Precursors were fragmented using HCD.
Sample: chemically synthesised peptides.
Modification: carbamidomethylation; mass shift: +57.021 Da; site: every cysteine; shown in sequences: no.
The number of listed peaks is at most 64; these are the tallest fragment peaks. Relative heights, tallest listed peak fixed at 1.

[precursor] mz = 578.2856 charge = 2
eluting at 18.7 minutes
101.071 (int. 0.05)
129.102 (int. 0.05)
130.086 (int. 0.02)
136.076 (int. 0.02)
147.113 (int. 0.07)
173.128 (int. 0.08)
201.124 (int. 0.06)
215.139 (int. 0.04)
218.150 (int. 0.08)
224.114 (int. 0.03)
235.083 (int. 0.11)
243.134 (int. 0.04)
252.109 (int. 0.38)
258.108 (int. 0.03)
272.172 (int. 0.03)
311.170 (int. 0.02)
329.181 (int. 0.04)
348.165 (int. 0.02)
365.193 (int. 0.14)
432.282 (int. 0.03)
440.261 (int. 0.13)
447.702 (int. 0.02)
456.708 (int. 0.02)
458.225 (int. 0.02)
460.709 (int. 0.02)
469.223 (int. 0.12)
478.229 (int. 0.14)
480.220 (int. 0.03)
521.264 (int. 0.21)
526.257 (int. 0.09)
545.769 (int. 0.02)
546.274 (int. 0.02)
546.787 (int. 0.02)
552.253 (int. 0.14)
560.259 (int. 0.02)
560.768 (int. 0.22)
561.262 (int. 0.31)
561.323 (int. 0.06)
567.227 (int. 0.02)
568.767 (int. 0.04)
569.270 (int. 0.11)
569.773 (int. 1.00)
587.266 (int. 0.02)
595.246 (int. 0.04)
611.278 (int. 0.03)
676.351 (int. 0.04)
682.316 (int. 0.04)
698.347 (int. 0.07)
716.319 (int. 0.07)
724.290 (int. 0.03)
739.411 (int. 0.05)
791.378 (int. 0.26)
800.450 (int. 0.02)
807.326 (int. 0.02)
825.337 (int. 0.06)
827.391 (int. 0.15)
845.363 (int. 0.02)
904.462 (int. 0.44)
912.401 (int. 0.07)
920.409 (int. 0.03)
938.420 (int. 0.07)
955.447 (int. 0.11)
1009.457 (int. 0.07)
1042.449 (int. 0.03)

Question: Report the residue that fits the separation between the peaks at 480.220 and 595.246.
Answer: Observed 115.026, residue mass 115.027, matched to aspartate (D).

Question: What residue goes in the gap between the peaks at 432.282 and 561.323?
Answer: For a gap of 129.041, the match is glutamate (E), with residue mass 129.043.

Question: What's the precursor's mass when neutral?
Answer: Subtract 1.00728 from the m/z and multiply the result by 2: 1154.557 Da.

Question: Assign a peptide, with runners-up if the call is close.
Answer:
* NHLDDETLAK (confidence 99%)

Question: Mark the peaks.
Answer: 569.773 -> precursor-17^2, 904.462 -> y8, 252.109 -> b2, 791.378 -> y7, 521.264 -> y9^2, 365.193 -> b3, 235.083 -> b2-17, 218.150 -> y2, 147.113 -> y1, 1009.457 -> b9, 938.420 -> b8, 201.124 -> y2-17, 825.337 -> b7, 561.323 -> y5, 129.102 -> y1-18, 595.246 -> b5, 215.139 -> int TL, 676.351 -> y6, 224.114 -> a2, 920.409 -> b8-18, 432.282 -> y4, 724.290 -> b6, 480.220 -> b4, 807.326 -> b7-18, 460.709 -> b8-18^2, 348.165 -> b3-17, 130.086 -> y1-17